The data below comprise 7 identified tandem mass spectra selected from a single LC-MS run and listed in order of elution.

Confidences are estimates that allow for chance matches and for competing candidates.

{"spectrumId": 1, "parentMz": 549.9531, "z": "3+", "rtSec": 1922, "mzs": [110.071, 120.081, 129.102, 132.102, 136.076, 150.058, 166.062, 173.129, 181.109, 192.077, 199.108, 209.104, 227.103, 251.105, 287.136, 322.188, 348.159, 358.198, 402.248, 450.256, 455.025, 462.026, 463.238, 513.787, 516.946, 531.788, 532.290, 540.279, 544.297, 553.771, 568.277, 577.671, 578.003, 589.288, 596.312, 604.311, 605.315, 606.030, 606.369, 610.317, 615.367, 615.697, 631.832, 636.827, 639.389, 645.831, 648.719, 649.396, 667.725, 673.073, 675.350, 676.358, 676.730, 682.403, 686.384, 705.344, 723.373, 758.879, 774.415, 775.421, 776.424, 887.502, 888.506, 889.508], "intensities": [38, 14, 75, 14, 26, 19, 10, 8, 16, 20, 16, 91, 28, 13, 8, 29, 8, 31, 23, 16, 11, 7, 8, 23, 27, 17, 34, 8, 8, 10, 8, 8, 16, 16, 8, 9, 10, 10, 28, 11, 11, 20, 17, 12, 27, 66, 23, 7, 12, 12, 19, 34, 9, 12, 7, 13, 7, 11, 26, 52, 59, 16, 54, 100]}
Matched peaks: immonium H = 110.071, y_1+ = 132.102, y_3+ = 358.198, y_10-H2O++ = 531.788, b_11++ = 553.771, b_12++ = 610.317, b_13-H2O++ = 636.827, b_13++ = 645.831, b_7+ = 705.344, b_15++ = 758.879
Leading candidate: REGPAGHSKGELAPEL
Probability correct: 90%
Chemical formula: C70H114N22O24; Calculated monoisotopic mass: 1646.8376 Da; From protein: DNA polymerase delta subunit 4 (POLD4, Q9HCU8); Protein's organism: Homo sapiens

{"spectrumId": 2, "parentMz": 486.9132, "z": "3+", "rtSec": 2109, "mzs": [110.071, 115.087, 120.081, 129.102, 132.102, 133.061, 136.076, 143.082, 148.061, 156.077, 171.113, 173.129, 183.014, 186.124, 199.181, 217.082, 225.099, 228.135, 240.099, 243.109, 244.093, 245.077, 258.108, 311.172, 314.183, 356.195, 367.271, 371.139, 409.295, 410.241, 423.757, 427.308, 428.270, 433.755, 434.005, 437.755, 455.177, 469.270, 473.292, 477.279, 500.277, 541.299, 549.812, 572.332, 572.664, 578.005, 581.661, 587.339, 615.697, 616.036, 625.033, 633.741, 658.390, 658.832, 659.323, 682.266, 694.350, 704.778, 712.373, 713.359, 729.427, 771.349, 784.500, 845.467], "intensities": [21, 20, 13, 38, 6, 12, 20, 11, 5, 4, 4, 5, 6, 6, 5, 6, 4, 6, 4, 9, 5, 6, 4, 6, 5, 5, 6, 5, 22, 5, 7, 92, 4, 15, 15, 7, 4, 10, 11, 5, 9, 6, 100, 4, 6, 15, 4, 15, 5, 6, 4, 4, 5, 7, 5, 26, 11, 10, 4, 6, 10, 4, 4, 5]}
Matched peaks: immonium H = 110.071, a_2+ = 115.087, immonium Y = 136.076, b_2+ = 143.082, y_9-NH3++ = 541.299, y_9++ = 549.812, y_11++ = 658.832, y_12++ = 694.350, y_7+ = 845.467
Leading candidate: AACDPRHGRYLTV
Probability correct: 90%
Chemical formula: C62H99N21O18S; Calculated monoisotopic mass: 1457.7198 Da

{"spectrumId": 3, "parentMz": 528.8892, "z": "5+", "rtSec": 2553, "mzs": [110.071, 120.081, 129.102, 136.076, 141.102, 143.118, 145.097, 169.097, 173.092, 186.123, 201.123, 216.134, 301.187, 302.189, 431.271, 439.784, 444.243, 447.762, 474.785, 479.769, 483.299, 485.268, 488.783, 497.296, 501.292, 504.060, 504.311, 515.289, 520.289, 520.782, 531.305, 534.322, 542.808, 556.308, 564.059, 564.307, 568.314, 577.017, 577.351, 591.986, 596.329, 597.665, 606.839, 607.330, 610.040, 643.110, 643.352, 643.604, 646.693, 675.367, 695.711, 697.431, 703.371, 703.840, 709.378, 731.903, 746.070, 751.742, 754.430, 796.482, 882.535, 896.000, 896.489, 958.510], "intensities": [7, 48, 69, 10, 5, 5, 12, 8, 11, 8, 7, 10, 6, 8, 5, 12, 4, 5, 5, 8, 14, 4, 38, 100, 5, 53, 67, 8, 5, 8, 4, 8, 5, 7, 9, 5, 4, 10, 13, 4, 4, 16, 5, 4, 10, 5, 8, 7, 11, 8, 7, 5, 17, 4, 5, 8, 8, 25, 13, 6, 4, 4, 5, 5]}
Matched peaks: immonium H = 110.071, immonium F = 120.081, y_1-H2O+ = 129.102, a_2+ = 145.097, b_2+ = 173.092, b_5+ = 485.268, y_10++ = 542.808, b_6+ = 556.308, y_16+++ = 597.665, y_11++ = 606.839, y_17+++ = 646.693, y_12++ = 675.367, y_18+++ = 695.711, b_7+ = 703.371, y_13++ = 731.903, y_20+++ = 751.742, y_7+ = 754.430, y_8+ = 882.535, y_16++ = 896.000
Leading candidate: ATSKPAFFAEKLHQAMKGVGTRHK
Probability correct: 99%
Chemical formula: C118H190N36O31S; Calculated monoisotopic mass: 2639.4118 Da; From protein: Annexin A1 (ANXA1, P04083); Protein's organism: Homo sapiens

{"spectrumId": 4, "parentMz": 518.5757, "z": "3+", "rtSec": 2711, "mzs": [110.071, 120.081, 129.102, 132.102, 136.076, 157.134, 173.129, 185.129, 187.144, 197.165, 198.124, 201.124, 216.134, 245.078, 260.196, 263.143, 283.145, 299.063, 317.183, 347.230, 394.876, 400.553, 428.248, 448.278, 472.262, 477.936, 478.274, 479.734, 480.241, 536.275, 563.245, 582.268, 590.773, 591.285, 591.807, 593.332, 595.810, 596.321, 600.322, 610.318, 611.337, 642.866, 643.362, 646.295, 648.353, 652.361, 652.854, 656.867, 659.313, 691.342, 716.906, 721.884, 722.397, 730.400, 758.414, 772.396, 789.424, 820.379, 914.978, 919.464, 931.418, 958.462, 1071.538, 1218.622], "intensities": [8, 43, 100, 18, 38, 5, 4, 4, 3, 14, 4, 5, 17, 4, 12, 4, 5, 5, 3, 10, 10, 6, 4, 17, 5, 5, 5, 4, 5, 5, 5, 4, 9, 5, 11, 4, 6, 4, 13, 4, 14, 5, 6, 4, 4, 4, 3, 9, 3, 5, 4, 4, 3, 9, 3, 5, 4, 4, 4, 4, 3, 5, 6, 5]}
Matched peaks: y_1+ = 132.102, y_2+ = 263.143, b_5+ = 563.245, b_10++ = 582.268, b_11++ = 646.295, b_6+ = 691.342, b_7+ = 820.379, b_8+ = 919.464
Leading candidate: GRMSMKEVDEQML
Probability correct: 90%
Chemical formula: C62H108N18O22S3; Calculated monoisotopic mass: 1552.7048 Da

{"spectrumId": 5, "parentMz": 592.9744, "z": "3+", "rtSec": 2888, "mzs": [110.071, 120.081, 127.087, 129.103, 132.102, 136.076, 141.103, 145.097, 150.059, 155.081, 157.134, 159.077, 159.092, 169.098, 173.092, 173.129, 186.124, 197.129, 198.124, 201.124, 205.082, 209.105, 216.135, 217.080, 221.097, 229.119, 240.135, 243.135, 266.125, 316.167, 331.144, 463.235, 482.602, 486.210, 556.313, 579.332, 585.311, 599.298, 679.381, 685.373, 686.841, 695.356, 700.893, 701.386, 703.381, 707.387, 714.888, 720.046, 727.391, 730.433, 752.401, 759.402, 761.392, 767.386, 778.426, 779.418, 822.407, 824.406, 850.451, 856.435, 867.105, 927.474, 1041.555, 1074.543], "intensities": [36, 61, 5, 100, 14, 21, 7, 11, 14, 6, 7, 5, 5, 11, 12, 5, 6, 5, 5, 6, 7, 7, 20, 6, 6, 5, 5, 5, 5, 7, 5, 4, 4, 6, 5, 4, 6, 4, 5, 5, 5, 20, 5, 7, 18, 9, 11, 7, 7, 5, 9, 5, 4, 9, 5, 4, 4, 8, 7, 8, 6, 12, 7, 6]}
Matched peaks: immonium H = 110.071, immonium F = 120.081, int. PA-CO = 141.103, a_2+ = 145.097, y_1+ = 150.059, b_2-H2O+ = 155.081, int. PA = 169.098, b_2+ = 173.092, int. SK-H2O = 198.124, int. SK = 216.135, y_2+ = 221.097, int. HQ = 266.125, int. PAF = 316.167, y_3-H2O+ = 331.144, int. PAFF = 463.235, y_4+ = 486.210, b_6+ = 556.313, y_5+ = 599.298, b_7-H2O+ = 685.373, y_12-NH3++ = 686.841, y_12++ = 695.356, b_7+ = 703.381, b_13++ = 714.888, y_6+ = 727.391, y_13++ = 759.402, b_8+ = 850.451, y_7+ = 856.435, y_8+ = 927.474, y_9+ = 1074.543
Leading candidate: ATSKPAFFAEKLHQAM
Probability correct: 99%
Chemical formula: C81H125N21O22S; Calculated monoisotopic mass: 1775.9029 Da; From protein: Annexin A1 (ANXA1, P04083); Protein's organism: Homo sapiens

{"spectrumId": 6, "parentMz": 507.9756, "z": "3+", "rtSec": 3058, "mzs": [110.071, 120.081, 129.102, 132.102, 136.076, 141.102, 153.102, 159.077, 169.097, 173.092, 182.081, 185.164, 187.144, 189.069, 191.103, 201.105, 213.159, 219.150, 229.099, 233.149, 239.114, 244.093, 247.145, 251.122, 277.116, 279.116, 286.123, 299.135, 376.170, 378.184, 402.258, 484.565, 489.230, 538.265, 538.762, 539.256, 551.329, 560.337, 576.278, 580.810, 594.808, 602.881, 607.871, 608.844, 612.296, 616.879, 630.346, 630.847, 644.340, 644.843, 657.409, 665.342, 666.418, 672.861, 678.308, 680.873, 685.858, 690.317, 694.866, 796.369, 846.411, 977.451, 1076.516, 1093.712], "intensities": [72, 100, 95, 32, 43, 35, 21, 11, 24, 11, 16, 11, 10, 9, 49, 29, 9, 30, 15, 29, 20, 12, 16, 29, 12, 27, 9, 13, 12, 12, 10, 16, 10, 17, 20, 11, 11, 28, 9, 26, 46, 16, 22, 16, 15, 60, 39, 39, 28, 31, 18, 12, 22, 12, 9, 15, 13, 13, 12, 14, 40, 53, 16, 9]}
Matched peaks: immonium H = 110.071, y_2-H2O+ = 173.092, y_2+ = 191.103, b_2+ = 239.114, b_10-H2O++ = 551.329, b_10++ = 560.337, b_11-H2O++ = 607.871, b_11++ = 616.879, b_12-H2O++ = 657.409, b_12++ = 666.418
Leading candidate: HTGLKLERALLVTA
Probability correct: 85%
Chemical formula: C68H120N20O19; Calculated monoisotopic mass: 1520.9039 Da; From protein: Adenylyl cyclase-associated protein 1 (CAP1, Q01518); Protein's organism: Homo sapiens
Probable co-eluting peptide: APMFVMGVNHEKY, charge 3, m/z 508.25; its peaks: b_2+ = 169.097, y_1+ = 182.081, y_4+ = 576.278, y_5+ = 690.317, y_7+ = 846.411, y_8+ = 977.451, y_9+ = 1076.516

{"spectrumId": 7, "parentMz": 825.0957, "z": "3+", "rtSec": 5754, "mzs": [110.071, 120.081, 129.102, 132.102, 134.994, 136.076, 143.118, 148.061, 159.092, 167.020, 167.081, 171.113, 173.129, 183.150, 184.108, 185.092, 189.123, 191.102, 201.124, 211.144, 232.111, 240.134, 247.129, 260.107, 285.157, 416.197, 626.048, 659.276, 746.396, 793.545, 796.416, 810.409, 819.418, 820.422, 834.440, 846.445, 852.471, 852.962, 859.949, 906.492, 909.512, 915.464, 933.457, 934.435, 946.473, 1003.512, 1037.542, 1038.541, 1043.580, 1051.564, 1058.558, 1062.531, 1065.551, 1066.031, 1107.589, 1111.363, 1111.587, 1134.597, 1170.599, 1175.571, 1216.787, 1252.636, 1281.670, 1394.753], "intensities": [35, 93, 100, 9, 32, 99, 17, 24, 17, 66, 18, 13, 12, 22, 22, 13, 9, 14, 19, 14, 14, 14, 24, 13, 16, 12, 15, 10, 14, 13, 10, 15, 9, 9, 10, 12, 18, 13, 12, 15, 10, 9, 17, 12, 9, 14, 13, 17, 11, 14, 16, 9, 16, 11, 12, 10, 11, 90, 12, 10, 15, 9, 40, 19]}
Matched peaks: immonium F = 120.081, y_1+ = 132.102, immonium Y = 136.076, y_2-H2O+ = 171.113, y_2+ = 189.123, a_2+ = 232.111, b_2+ = 260.107, b_6-NH3+ = 659.276, precursor-NH3+++ = 819.418, y_9+ = 1037.542, y_9+ isotope = 1038.541, y_19++ = 1107.589, y_10+ = 1134.597, b_10-NH3+ = 1175.571, y_11+ = 1281.670, y_12+ = 1394.753
Leading candidate: QMVTTDFQKIFPMGDRLYIGL
Probability correct: 90%
Chemical formula: C113H177N27O31S2; Calculated monoisotopic mass: 2472.2545 Da; From protein: Proteasome subunit beta type-3 (PSMB3, P49720); Protein's organism: Homo sapiens

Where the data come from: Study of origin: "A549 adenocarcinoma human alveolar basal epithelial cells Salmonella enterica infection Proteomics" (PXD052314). Species in the dataset: Escherichia coli and Homo sapiens. The sample: strain: A549; material: cells. Measurement was carried out with no protease digestion. The mass spectrometer used was Orbitrap Exploris 480, with HCD as the fragmentation method.